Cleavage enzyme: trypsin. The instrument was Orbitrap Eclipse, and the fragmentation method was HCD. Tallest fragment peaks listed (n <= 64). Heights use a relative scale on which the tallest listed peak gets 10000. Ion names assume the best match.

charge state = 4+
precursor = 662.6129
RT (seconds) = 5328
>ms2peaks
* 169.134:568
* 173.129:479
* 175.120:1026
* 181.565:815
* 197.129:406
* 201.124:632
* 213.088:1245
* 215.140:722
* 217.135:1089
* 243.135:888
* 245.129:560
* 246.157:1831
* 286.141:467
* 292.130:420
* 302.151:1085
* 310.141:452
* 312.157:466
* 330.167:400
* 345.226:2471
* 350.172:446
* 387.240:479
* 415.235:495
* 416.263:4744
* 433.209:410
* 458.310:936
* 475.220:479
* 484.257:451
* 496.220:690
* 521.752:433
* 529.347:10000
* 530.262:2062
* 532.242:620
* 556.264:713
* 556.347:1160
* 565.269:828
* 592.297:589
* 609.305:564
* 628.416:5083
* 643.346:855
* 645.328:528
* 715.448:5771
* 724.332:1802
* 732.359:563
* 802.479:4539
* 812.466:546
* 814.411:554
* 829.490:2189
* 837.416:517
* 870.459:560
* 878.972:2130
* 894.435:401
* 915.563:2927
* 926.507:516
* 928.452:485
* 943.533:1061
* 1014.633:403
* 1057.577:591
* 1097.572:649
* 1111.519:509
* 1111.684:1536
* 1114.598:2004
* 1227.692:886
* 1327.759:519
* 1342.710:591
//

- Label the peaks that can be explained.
  175.120 y1, 345.226 y2, 458.310 y3, 628.416 y4, 715.448 y5, 802.479 y6, 915.563 y7, 1014.633 y8, 1111.684 y9, 556.347 y9++, 1327.759 y11, 243.135 b2, 330.167 b3, 592.297 b5, 312.157 b3-H2O, 475.220 b4-H2O, 645.328 b6-H2O, 732.359 b7-H2O, 215.140 a2, 350.172 int(SYV)

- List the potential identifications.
  LESYVASIEQTVTDPVLSSK(+42.01)LK(+42.01)R
Confidence: highly likely

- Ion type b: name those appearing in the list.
  b2, b3 and b5.

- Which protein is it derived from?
  Ribosome-associated molecular chaperone SSB2 (SSB2, P40150), residues 546 to 568 (shared; other genes: 1).